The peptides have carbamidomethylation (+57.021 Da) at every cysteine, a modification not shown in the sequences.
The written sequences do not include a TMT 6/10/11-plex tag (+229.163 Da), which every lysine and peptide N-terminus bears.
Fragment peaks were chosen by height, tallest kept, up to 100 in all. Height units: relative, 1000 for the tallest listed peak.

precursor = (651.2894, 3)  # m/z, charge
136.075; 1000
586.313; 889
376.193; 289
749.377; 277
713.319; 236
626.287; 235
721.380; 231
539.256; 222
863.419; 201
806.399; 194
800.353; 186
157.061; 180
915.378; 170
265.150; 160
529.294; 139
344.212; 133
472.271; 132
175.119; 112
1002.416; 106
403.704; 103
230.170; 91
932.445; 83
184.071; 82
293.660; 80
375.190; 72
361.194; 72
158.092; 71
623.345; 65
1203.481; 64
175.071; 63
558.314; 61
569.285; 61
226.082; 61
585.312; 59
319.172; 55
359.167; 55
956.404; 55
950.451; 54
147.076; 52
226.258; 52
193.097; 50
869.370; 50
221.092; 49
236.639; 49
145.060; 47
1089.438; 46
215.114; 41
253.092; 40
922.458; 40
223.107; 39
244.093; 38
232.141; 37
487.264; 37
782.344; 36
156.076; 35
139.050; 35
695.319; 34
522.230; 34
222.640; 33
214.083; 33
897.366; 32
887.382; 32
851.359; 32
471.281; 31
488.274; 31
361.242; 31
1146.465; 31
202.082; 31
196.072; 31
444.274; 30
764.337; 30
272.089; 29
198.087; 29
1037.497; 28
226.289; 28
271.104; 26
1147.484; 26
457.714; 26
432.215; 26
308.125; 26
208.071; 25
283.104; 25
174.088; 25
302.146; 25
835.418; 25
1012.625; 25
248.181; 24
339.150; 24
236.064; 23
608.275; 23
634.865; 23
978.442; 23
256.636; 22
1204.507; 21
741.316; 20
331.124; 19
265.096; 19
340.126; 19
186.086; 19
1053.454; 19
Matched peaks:
y1+ 175.119
y2+ 232.141
y3+ 319.172
y4+ 376.193
y5+ 539.256
y6+ 626.287
y7+ 713.319
y8+ 800.353
y9+ 915.378
y10+ 1002.416
y11+ 1089.438
y12+ 1146.465
y13+ 1203.481
b1+ 344.212
b2+ 472.271
b3+ 529.294
b4+ 586.313
b5+ 749.377
b6+ 806.399
b7+ 863.419
b8+ 950.451
y1-NH3+ 158.092
y2-NH3+ 215.114
y3-NH3+ 302.146
y4-NH3+ 359.167
y5-NH3+ 522.230
y6-H2O+ 608.275
y8-H2O+ 782.344
y9-H2O+ 897.366
b4-NH3+ 569.285
b8-H2O+ 932.445
a2+ 444.274
a5+ 721.380
a8+ 922.458
GS internal 145.060
SS-CO internal 147.076
SS-H2O internal 157.061
SS internal 175.071
GGS-H2O internal 184.071
QG internal 186.086
GY-CO internal 193.097
GGS internal 202.082
GY internal 221.092
SYG internal 308.125
imm Y 136.075
cleaved tag 230.170
Leading candidate: NQGGYGGSSS(fo)SSSYGSGR
Probability: 75%
Lower-ranked matches: NQGGYGGSS(fo)SSSSYGSGR (10%)
Observed mass: 1950.846 Da

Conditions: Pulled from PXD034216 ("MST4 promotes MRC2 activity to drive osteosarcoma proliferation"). Sample source (organism): Homo sapiens. Experimental condition: strain: SaOS-2; material: osteosarcoma cells; tmt mix: MST4 overexpression and empty vector control, three replicates each. Enzymatic digestion was performed using trypsin. Recorded with HCD fragmentation (instrument: Orbitrap Fusion).